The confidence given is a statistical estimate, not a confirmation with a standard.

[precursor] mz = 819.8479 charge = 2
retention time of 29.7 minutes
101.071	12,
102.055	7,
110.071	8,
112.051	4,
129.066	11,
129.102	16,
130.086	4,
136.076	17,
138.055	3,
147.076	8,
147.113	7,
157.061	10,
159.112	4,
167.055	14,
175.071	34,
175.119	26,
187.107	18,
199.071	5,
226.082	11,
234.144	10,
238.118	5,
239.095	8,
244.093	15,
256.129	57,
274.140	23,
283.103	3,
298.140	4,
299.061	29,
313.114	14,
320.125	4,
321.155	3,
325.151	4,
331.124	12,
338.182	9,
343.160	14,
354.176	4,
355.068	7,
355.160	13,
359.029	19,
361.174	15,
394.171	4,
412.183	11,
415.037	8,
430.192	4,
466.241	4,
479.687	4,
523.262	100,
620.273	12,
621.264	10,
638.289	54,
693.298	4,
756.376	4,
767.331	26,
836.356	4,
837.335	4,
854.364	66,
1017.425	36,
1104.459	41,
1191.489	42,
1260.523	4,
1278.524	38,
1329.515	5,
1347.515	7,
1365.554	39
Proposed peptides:
- SSVSSSSYSEN(+0.98)GQYR: confident
Modifications: deamidation on N11
Chemical formula: C66H99N19O30
Theoretical neutral mass: 1637.6805 Da
Error: +0.4 ppm
Explained intensity: 71%
Bonds covered: 13 of 14
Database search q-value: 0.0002
Observed mass: 1637.681 Da
Order not fixed by the main ion series: none
Labelled peaks:
101.071	12 = Imm-Q,
102.055	7 = Imm-E,
110.071	8 = ?,
112.051	4 = ?,
129.066	11 = ?,
129.102	16 = ?,
130.086	4 = ?,
136.076	17 = Imm-Y,
138.055	3 = ?,
147.076	8 = a2,
147.113	7 = ?,
157.061	10 = b2-H2O,
159.112	4 = int SV-CO,
167.055	14 = ?,
175.071	34 = b2,
175.119	26 = y1,
187.107	18 = int SV,
199.071	5 = ?,
226.082	11 = ?,
234.144	10 = ?,
238.118	5 = ?,
239.095	8 = ?,
244.093	15 = ?,
256.129	57 = b3-H2O,
274.140	23 = b3,
283.103	3 = ?,
298.140	4 = ?,
299.061	29 = ?,
313.114	14 = ?,
320.125	4 = ?,
321.155	3 = y2-NH3,
325.151	4 = ?,
331.124	12 = ?,
338.182	9 = y2,
343.160	14 = b4-H2O,
354.176	4 = ?,
355.068	7 = ?,
355.160	13 = ?,
359.029	19 = ?,
361.174	15 = b4,
394.171	4 = ?,
412.183	11 = ?,
415.037	8 = ?,
430.192	4 = b5-H2O,
466.241	4 = y3,
479.687	4 = ?,
523.262	100 = y4,
620.273	12 = ?,
621.264	10 = y5-NH3,
638.289	54 = y5,
693.298	4 = ?,
756.376	4 = ?,
767.331	26 = y6,
836.356	4 = y7-H2O,
837.335	4 = y7-NH3,
854.364	66 = y7,
1017.425	36 = y8,
1104.459	41 = y9,
1191.489	42 = y10,
1260.523	4 = y11-H2O,
1278.524	38 = y11,
1329.515	5 = ?,
1347.515	7 = ?,
1365.554	39 = y12

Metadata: Biological source: Drosophila melanogaster. Protease used: trypsin. Tandem mass spectra were obtained on Q Exactive by means of HCD fragmentation.